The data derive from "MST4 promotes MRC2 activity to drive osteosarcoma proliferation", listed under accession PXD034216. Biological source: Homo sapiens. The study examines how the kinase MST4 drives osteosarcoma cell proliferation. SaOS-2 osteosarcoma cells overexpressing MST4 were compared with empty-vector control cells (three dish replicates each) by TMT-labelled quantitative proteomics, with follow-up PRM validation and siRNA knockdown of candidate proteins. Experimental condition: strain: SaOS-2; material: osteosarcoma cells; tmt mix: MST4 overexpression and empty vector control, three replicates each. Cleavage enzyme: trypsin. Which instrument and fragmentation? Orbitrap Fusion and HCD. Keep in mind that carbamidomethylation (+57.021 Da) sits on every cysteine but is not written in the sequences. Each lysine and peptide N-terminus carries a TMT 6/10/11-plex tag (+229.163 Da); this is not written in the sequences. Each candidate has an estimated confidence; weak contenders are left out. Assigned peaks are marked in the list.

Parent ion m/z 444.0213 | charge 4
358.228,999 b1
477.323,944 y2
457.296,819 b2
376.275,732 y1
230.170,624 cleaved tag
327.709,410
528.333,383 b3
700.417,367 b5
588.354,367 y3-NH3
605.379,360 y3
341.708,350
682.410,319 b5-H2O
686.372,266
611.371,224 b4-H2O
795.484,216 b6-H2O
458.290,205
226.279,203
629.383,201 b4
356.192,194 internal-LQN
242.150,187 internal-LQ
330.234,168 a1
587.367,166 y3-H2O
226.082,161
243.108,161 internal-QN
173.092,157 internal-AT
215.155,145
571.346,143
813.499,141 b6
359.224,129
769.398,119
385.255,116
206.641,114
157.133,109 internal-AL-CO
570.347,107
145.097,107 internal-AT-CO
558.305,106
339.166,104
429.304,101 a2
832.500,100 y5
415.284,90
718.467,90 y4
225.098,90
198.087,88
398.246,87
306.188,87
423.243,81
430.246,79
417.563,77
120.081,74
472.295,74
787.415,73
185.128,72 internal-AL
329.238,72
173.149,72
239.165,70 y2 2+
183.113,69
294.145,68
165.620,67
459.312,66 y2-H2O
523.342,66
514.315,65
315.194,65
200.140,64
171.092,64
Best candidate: QVATALQNLQTK
Conf.: 0.99
Mods: only the fixed ones | Precursor error: -0.0 ppm | Backbone bonds with an ion: 11 of 11 | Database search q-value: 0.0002 | Protein: Vinculin (VCL, P18206) | Location: 465-476 | Precursor neutral mass: 1772.056 Da | Order not fixed by the main ion series: none